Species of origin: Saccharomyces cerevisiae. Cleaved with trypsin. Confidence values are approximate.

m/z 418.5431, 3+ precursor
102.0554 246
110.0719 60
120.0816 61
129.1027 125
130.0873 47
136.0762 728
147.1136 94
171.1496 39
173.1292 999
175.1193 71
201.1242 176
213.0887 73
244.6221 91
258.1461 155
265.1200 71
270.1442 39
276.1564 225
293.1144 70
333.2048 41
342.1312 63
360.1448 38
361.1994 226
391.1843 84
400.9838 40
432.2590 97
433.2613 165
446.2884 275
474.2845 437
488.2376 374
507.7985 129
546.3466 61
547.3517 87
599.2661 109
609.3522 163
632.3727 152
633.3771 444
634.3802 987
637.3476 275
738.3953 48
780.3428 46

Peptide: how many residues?
The peptide has 10 residues.

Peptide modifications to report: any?
No reportable modification.

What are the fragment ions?
- 147.1136: y1 +K
- 276.1564: y2 +E
- 391.1843: y3 +D
- 488.2376: y4 +P
- 244.6221: y4^2+
- 780.3428: y6 +YE
- 361.1994: b3 +RFG
- 474.2845: b4 +I
- 637.3476: b5 +Y
- 129.1027: y1-18
- 130.0873: y1-17
- 258.1461: y2-18
- 599.2661: y5-18
- 333.2048: a3
- 446.2884: a4
- 609.3522: a5
- 342.1312: internal EPD
- 102.0554: immonium E
- 120.0816: immonium F
- 136.0762: immonium Y

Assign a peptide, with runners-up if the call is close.
RFGIYEPDEK 99%

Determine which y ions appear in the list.
y1, y2, y3, y4 and y6.

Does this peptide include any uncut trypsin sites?
Count: 1. Location: after R1.